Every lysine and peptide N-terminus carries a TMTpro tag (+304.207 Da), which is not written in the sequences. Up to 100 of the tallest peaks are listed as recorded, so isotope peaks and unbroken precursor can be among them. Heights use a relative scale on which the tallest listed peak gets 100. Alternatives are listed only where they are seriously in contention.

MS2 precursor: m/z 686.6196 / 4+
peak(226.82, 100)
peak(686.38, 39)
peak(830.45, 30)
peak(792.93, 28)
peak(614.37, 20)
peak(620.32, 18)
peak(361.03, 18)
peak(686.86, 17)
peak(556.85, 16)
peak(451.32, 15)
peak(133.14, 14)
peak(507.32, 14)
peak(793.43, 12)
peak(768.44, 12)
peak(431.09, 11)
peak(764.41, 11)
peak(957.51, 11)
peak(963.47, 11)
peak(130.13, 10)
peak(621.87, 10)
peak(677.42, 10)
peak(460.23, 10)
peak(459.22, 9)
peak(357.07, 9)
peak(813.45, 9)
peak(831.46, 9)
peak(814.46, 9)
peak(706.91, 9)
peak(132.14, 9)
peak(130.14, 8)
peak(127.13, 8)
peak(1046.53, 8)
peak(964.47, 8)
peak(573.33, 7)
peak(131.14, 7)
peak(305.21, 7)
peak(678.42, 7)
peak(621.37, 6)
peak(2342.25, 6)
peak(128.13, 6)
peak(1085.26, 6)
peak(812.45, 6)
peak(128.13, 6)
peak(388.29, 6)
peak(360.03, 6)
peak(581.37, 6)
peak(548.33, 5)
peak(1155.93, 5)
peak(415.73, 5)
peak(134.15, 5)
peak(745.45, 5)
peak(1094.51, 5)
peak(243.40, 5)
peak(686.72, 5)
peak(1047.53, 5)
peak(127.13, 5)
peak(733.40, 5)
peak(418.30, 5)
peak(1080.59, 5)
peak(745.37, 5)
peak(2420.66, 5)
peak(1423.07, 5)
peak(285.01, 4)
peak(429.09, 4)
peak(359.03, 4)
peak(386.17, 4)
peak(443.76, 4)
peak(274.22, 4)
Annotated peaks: 620.32 -> y6 | 733.40 -> y7 | 830.45 -> y8 | 415.73 -> y8^2 | 1046.53 -> y10 | 507.32 -> b3^2 | 556.85 -> b4^2 | 614.37 -> b5^2 | 706.91 -> b7^2 | 764.41 -> b8^2 | 792.93 -> b9^2 | 957.51 -> b12^2 | 812.45 -> y8-H2O | 548.33 -> b4-NH3^2 | 305.21 -> intact tag | 127.13 -> tag reporter | 127.13 -> tag reporter | 128.13 -> tag reporter | 128.13 -> tag reporter | 130.13 -> tag reporter | 130.14 -> tag reporter | 131.14 -> tag reporter | 132.14 -> tag reporter | 133.14 -> tag reporter | 134.15 -> tag reporter | 793.43 -> b9^2 13C | 831.46 -> y8 13C | 1047.53 -> y10 13C
Peptide matches:
* EFKVDGQDGITDPIGMSGIR: 99%
Elemental formula: C107[13C]14H197N27[15N]4O38S; Mass error: -0.5 ppm; Cleavages seen: 10 of 19; Source protein: Cell division protein FtsA (ftsA, Q6MIG8); Position in protein: 135-154; Protein's organism: Bdellovibrio bacteriovorus

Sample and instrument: Taxon: Bdellovibrio bacteriovorus HD100. Enzyme used for proteolysis: trypsin. Source instrument: Orbitrap Fusion Lumos.